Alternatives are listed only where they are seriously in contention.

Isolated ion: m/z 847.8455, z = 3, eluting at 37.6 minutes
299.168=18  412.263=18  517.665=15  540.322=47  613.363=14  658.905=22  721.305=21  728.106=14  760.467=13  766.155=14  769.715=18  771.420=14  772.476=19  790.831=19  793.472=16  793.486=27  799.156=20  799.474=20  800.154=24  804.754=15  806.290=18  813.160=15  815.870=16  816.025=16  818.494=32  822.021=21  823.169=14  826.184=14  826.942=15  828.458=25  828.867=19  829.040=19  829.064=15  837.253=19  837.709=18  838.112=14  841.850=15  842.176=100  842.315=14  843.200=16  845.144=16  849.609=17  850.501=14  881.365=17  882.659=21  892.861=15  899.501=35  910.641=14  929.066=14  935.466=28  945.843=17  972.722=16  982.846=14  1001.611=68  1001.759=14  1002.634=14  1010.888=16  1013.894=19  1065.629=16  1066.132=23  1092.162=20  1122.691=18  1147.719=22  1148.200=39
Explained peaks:
299.168 → b3
412.263 → b4
540.322 → b5
613.363 → y12^2
658.905 → b12^2
772.476 → b14^2
822.021 → b15^2
841.850 → precursor-H2O^3
842.176 → precursor-NH3^3
899.501 → y9
1001.611 → y19^2
1065.629 → y20^2
1066.132 → y20^2 M+1
1147.719 → b21^2
Possible peptides:
  QGLLQPEKPIVLKVVPRDAVITGA (0.45)
  QGILQPEKPIVLKVVPRDAVITGA (0.45)

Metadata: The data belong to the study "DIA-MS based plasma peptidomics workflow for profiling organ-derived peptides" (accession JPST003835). The sample was obtained from Mus musculus. Conditions of this sample: material: liver; extract: endogenous peptide extract. Digestion protocol: none (no protease). The data come from timsTOF HT.